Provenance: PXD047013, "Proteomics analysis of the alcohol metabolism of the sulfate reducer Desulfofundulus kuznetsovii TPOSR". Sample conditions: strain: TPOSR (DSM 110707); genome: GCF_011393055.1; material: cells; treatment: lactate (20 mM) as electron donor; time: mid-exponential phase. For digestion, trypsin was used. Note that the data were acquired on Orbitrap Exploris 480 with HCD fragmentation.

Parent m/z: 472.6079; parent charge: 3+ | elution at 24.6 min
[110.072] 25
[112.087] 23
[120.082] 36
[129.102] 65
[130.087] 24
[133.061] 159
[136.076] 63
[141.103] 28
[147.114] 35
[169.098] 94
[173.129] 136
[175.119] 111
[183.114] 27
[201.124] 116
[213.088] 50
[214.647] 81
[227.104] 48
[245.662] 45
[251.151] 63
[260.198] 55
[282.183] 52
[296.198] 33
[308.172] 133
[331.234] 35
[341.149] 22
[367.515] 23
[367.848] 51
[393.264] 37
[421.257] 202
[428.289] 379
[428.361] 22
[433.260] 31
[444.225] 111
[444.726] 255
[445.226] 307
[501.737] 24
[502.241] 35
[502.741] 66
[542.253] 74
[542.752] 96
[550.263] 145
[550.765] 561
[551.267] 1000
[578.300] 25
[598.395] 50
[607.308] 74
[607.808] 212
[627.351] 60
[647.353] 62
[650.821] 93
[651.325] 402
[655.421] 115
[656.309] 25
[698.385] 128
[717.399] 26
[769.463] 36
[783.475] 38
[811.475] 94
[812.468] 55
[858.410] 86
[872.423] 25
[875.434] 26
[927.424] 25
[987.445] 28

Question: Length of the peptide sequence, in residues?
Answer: 14 amino acid residues.

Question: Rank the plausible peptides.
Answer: LHGIPENGGIPALK
Certainty: 0.99

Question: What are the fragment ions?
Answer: 110.072 (immonium H), 129.102 (y1-H2O), 130.087 (y1-NH3), 147.114 (y1), 214.647 (y4++), 251.151 (b2), 260.198 (y2), 282.183 (internal-IPA), 308.172 (b3), 331.234 (y3), 341.149 (internal-PEN), 393.264 (a4), 421.257 (b4), 428.289 (y4), 598.395 (y6), 647.353 (b6), 655.421 (y7), 769.463 (y8), 858.410 (b9-NH3), 875.434 (b9)

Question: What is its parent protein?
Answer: Cytosolic protein (GFC01_06780, A0A6N7IPJ2, Desulfofundulus thermobenzoicus), residues 66 to 79.

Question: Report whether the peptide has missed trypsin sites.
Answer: No.

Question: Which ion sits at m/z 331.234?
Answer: The peak at m/z 331.234 belongs to y3, i.e. the last 3 residues (ALK), charge 1+.